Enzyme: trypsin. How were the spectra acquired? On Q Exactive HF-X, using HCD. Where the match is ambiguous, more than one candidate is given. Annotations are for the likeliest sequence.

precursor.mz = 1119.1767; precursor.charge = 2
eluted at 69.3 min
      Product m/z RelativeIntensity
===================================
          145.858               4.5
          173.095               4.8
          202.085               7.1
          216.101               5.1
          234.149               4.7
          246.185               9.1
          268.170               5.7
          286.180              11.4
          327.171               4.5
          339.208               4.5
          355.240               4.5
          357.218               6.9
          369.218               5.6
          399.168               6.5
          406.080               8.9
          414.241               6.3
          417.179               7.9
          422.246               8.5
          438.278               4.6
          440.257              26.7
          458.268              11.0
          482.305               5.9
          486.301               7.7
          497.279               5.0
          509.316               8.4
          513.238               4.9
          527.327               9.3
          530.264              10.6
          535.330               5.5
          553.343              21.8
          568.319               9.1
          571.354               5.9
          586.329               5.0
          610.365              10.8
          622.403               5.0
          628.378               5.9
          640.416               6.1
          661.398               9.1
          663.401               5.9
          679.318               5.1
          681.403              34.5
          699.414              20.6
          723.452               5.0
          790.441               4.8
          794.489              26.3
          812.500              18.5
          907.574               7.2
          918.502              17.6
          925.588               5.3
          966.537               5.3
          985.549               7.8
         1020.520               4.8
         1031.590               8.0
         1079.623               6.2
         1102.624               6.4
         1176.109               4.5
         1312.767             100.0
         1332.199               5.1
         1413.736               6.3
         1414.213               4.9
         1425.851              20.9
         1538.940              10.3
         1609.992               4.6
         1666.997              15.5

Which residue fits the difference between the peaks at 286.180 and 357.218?
Observed difference: 71.038. Matching residue: alanine (A). Residue mass: 71.037.

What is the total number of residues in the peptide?
Peptide length = 24 residues.

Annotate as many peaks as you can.
234.149  y2 +SK
661.398  y7
790.441  y8 +E
918.502  y10 +GA
1031.590  y11 +I
1102.624  y12 +A
1312.767  y14 +PL
1425.851  y15 +I
1538.940  y16 +L
1666.997  y18 +GA
173.095  b2 +TA
286.180  b3 +I
357.218  b4 +A
458.268  b5 +T
571.354  b6 +I
628.378  b7 +G
699.414  b8 +A
812.500  b9 +L
925.588  b10 +I
268.170  b3-H2O
339.208  b4-H2O
440.257  b5-H2O
553.343  b6-H2O
610.365  b7-H2O
681.403  b8-H2O
794.489  b9-H2O
907.574  b10-H2O
202.085  internal-GSG
355.240  internal-IGAL

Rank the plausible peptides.
TAIATIGALIPLAIGAEGSGLISK
Reliability: secure, 99%

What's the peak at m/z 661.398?
m/z 661.398 corresponds to y7, i.e. the last 7 residues (GSGLISK), charge 1+.

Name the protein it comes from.
AcrB/AcrD/AcrF family protein (CNY62_07945, A0A1D2LEQ3, Brochothrix thermosphacta), residues 964 to 987; number of other genes with the same peptide: 1.

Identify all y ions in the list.
y2, y7, y8, y10, y11, y12, y14, y15, y16 and y18.